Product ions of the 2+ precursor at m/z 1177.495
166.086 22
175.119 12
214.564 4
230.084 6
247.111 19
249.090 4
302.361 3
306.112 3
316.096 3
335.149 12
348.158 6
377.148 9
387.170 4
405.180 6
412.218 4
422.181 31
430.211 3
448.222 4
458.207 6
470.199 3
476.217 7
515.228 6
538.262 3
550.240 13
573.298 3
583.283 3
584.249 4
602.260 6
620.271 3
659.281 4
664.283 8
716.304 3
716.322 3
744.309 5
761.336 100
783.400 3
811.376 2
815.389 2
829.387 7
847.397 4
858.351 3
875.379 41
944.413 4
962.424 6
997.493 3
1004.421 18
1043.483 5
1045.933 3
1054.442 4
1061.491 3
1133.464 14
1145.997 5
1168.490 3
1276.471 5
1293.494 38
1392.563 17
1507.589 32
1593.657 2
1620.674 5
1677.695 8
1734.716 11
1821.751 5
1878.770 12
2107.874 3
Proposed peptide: VM(+15.99)TGAGSGGIDVC(+57.02)EENPNQSC(+57.02)R
P(correct): 0.99
Molecular formula: C90H148N30O38S3 | Calculated mass: 2352.9733 Da | Explained intensity: 89% | Taxon: Legionella pneumophila | Order taken from the database: V1-M2
Ion assignments: 175.119 -> y(1) | 335.149 -> y(2) | 422.181 -> y(3) | 550.240 -> y(4) | 664.283 -> y(5) | 761.336 -> y(6) | 875.379 -> y(7) | 1004.421 -> y(8) | 1133.464 -> y(9) | 1293.494 -> y(10) | 1392.563 -> y(11) | 1507.589 -> y(12) | 1620.674 -> y(13) | 1677.695 -> y(14) | 1734.716 -> y(15) | 1821.751 -> y(16) | 1878.770 -> y(17) | 2107.874 -> y(20) | 1054.442 -> y(20)++ | 247.111 -> b(2) | 348.158 -> b(3) | 405.180 -> b(4) | 476.217 -> b(5) | 620.271 -> b(7) | 847.397 -> b(10) | 962.424 -> b(11) | 1061.491 -> b(12) | 1593.657 -> b(16) | 744.309 -> y(6)-NH3 | 858.351 -> y(7)-NH3 | 1276.471 -> y(10)-NH3 | 1045.933 -> y(20)-NH3++ | 387.170 -> b(4)-H2O | 412.218 -> b(5)-CH4SO | 458.207 -> b(5)-H2O | 515.228 -> b(6)-H2O | 602.260 -> b(7)-H2O | 659.281 -> b(8)-H2O | 716.304 -> b(9)-H2O | 783.400 -> b(10)-CH4SO | 829.387 -> b(10)-H2O | 944.413 -> b(11)-H2O | 997.493 -> b(12)-CH4SO | 1043.483 -> b(12)-H2O | 448.222 -> a(5) | 1168.490 -> p-H2O++ | 249.090 -> int M(+15.99)T | 306.112 -> int M(+15.99)TG | 377.148 -> int M(+15.99)TGA

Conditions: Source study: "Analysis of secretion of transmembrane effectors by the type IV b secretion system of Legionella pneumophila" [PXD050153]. The biological source of the sample is Legionella pneumophila. Peptides were produced with trypsin as the protease. Peptides were fragmented with HCD and the spectra were recorded on Q Exactive.